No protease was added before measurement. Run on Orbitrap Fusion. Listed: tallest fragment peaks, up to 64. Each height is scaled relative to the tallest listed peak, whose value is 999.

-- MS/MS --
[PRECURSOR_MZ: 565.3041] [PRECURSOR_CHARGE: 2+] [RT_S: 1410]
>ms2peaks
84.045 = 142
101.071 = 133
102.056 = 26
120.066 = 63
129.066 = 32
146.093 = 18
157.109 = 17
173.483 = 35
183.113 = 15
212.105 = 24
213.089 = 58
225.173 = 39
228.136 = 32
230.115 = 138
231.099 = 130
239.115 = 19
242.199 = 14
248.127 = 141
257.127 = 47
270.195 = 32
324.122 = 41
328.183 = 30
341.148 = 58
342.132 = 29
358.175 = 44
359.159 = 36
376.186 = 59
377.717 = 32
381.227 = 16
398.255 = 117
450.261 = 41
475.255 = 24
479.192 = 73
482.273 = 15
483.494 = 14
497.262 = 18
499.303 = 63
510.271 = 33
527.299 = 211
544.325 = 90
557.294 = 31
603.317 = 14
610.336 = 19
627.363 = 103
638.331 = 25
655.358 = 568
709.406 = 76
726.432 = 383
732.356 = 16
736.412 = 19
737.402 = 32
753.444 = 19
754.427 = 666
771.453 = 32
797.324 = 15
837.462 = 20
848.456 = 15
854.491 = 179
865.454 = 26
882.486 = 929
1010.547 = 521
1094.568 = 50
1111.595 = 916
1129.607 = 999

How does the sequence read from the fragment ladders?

The precursor is at m/z 565.3041, its charge is 2+, and its neutral mass is 1128.594 Da.

In the y series, reading runs from the C-terminus and begins at water plus a proton (19.018):
y1 120.066: +101.048 = T
y2 248.127: +128.061 = Q
y3 376.186: +128.059 = Q
y4 475.255: +99.069 = V
y5 603.317: +128.062 = Q
y6 732.356: +129.039 = E
Last y ion to whole peptide (MH+): 397.24 = residues left unassigned

From the N-terminus, the b series, with one proton (1.007) as its origin:
b2 270.195: +269.188 = tentatively L/I + R, order unknown
b3 398.255: +128.060 = Q
b4 527.299: +129.044 = E
b5 655.358: +128.059 = Q
b6 754.427: +99.069 = V
b7 882.486: +128.059 = Q
b8 1010.547: +128.061 = Q
Interval from the last b ion to the full peptide (MH+ less H2O): 101.04 = T

Putting the steps together: <gap 269.188>QEQVQQT. This is not a full sequence.

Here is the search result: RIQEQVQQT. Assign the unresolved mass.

269.188 Da is RI, whose residues add up to 269.185.
Calculated mass 1128.589 Da; observed 1128.594 Da.

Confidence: 0.99
What each peak is: 84.045 is imm E-H2O; 101.071 is imm Q; 102.056 is y1-H2O; 120.066 is y1; 228.136 is internal QV; 230.115 is y2-H2O; 231.099 is y2-NH3; 242.199 is a2; 248.127 is y2; 257.127 is internal QQ; 270.195 is b2; 328.183 is b5^2; 358.175 is y3-H2O; 359.159 is y3-NH3; 376.186 is y3; 377.717 is b6^2; 381.227 is b3-NH3; 398.255 is b3; 475.255 is y4; 497.262 is b8-NH3^2; 499.303 is a4; 510.271 is b4-NH3; 527.299 is b4; 603.317 is y5; 627.363 is a5; 638.331 is b5-NH3; 655.358 is b5; 726.432 is a6; 732.356 is y6; 736.412 is b6-H2O; 737.402 is b6-NH3; 754.427 is b6; 854.491 is a7; 865.454 is b7-NH3; 882.486 is b7; 1010.547 is b8; 1129.607 is precursor